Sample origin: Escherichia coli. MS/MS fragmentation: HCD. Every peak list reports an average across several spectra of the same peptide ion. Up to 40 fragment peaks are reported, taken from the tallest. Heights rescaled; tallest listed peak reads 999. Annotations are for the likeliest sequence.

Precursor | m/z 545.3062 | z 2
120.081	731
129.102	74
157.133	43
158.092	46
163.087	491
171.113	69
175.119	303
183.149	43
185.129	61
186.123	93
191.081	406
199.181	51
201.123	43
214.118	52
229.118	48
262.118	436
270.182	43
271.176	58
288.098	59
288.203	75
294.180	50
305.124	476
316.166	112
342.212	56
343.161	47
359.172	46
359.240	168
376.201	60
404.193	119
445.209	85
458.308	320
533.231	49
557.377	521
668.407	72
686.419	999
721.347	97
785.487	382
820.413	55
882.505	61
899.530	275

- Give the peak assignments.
  175.119 = y1 +R, 288.203 = y2 +I, 359.240 = y3 +A, 458.308 = y4 +V, 557.377 = y5 +V, 686.419 = y6 +E, 785.487 = y7 +V, 899.530 = y8 +N, 191.081 = b1 +(+43.01)-F, 305.124 = b2 +N, 404.193 = b3 +V, 533.231 = b4 +E, 158.092 = y1-NH3, 271.176 = y2-NH3, 342.212 = y3-NH3, 668.407 = y6-H2O, 882.505 = y8-NH3, 288.098 = b2-NH3, 163.087 = a1, 376.201 = a3, 157.133 = int AI-CO, 171.113 = int VA, 185.129 = int AI, 186.123 = int NV-CO, 201.123 = int VE-CO, 214.118 = int NV, 229.118 = int VE, 270.182 = int VVA, 343.161 = int NVE, 120.081 = imm F

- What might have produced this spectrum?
  (+43.01)-FNVEVVAIR
Confidence: 99%
Other contenders: none

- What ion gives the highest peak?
  Peak at m/z 686.419, assigned y6: the last 6 residues (EVVAIR), charge 1+.

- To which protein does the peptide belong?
  FKBP-type peptidyl-prolyl cis-trans isomerase SlyD (slyD, P0A9K9), residues 132 to 140.